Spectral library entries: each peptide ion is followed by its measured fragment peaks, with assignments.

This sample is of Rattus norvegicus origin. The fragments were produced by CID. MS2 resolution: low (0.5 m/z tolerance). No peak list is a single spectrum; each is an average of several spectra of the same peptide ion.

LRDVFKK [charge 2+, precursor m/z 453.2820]
- 444.6 <1000> (p-H2O++)
- 759.5 <798> (b6)
- 760.5 <349> (b6 isotope)
- 631.4 <217> (b5)
- 445.7 <125>
- 435.7 <112>
- 389.7 <111>
- 385.3 <93> (b3)
- 761.6 <91>
- 777.5 <89>
- 147.1 <82> (y1)
- 632.5 <81> (b5 isotope)
- 362.1 <79>
- 389.2 <66>
- 422.4 <61> (y3)
- 521.4 <52> (y4)
- 443.0 <41>
- 778.4 <36>
- 129.2 <35> (y1-H2O)
- 436.5 <34>
- 484.4 <31> (b4)
- 636.4 <27> (y5)
- 130.1 <24>
- 447.0 <22>
- 633.5 <21>
- 386.4 <20> (b3 isotope)
- 270.3 <19>
- 762.5 <18>
- 288.2 <17>
- 380.2 <17>
- 275.3 <16>
- 253.3 <16>
- 423.4 <16> (y3 isotope)
- 522.4 <16> (y4 isotope)
- 607.6 <15>
- 614.4 <15>
- 779.7 <15>
- 637.3 <15> (y5 isotope)
- 432.6 <14>
- 441.8 <14>
- 396.0 <13>
- 276.3 <13>
- 424.4 <13>
- 606.8 <13>
- 175.2 <13>
- 485.5 <12> (b4 isotope)
- 603.4 <12>
- 428.1 <12>
- 257.3 <11>
- 649.5 <11>
- 375.8 <11>
- 390.5 <10>
- 433.5 <10>
Reliability: confident

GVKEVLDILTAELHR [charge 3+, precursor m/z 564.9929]
- 513.3 <1000> (b5)
- 726.4 <997> (y6)
- 705.1 <668> (y12++)
- 625.3 <620> (y5)
- 554.3 <600> (y4)
- 769.2 <514> (y13++)
- 854.4 <498> (b8)
- 553.4 <437>
- 741.5 <386> (b7)
- 507.4 <369>
- 727.4 <359> (y6 isotope)
- 555.5 <317>
- 468.0 <314>
- 760.2 <314> (b14++)
- 363.9 <300> (y6++)
- 626.4 <298>
- 425.3 <282> (y3)
- 477.1 <260> (y8++)
- 640.6 <255> (y11++)
- 855.5 <232> (b8 isotope)
- 839.4 <218> (y7)
- 696.0 <204> (y12-H2O++)
- 547.3 <204>
- 534.7 <201> (b10++ or y9++)
- 706.0 <193>
- 312.2 <172> (y2)
- 420.5 <168> (y7++)
- 538.5 <153>
- 556.2 <150>
- 414.0 <147>
- 742.4 <147> (b7 isotope)
- 521.9 <136>
- 967.5 <132> (b9)
- 546.5 <130>
- 591.1 <110> (y10++)
- 470.4 <109> (y12+++)
- 770.1 <108>
- 525.6 <104>
- 761.1 <104>
- 687.4 <103>
- 1042.3 <100>
- 708.5 <99>
- 313.3 <95>
- 535.8 <94>
- 548.0 <94>
- 840.4 <87> (y7 isotope)
- 698.5 <84>
- 411.4 <82> (y7-H2O++)
- 968.5 <81> (b9 isotope)
- 511.7 <81>
- 585.4 <79>
- 664.7 <77>
- 427.8 <77> (b8++)
- 728.4 <74>
- 354.9 <73>
- 536.3 <73> (y4-H2O)
- 426.3 <72> (y3 isotope)
- 175.1 <69> (y1)
- 543.6 <66>
- 641.5 <65>
- 451.2 <64>
- 549.7 <64>
- 522.8 <63>
- 550.6 <63>
Reliability: confident

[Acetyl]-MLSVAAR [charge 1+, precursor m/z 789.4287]
- 771.3 <1000> (p-H2O)
- 455.0 <984> (b4-H2O)
- 356.1 <594> (b3-H2O)
- 544.0 <522> (b5)
- 473.0 <367> (b4)
- 772.4 <283>
- 456.0 <149> (b4-H2O isotope)
- 759.3 <135>
- 374.0 <130> (b3)
- 300.1 <99> (y3-NH3)
- 545.1 <92> (b5 isotope)
- 747.3 <85>
- 357.1 <82> (b3-H2O isotope)
- 616.4 <76>
- 416.3 <73>
- 503.4 <71>
- 599.3 <68>
- 474.0 <68> (b4 isotope)
- 399.3 <67>
- 486.3 <61>
- 526.2 <51>
- 615.0 <50>
- 741.3 <48>
- 758.2 <46>
- 732.7 <45>
- 287.1 <43>
- 760.3 <41>
- 485.3 <40>
- 427.2 <39>
- 317.3 <39>
- 748.3 <34>
- 753.4 <34>
- 590.4 <32>
- 282.2 <30>
- 745.4 <29>
- 657.7 <29>
- 773.4 <29>
- 675.7 <28>
- 754.5 <26>
- 743.5 <26>
- 757.3 <26>
- 666.7 <25>
- 371.2 <24>
- 704.4 <24>
- 258.1 <23>
- 346.0 <23>
- 468.2 <23>
- 311.2 <22>
- 375.1 <21> (b3 isotope)
- 628.1 <20>
- 301.1 <20>
- 442.2 <19>
- 600.3 <19>
- 742.4 <19>
- 424.1 <18>
- 744.5 <18>
- 288.2 <18>
- 617.3 <18>
- 329.2 <17>
- 727.5 <17>
- 711.2 <17>
- 729.5 <17>
- 445.1 <16>
- 736.6 <16>
Reliability: confident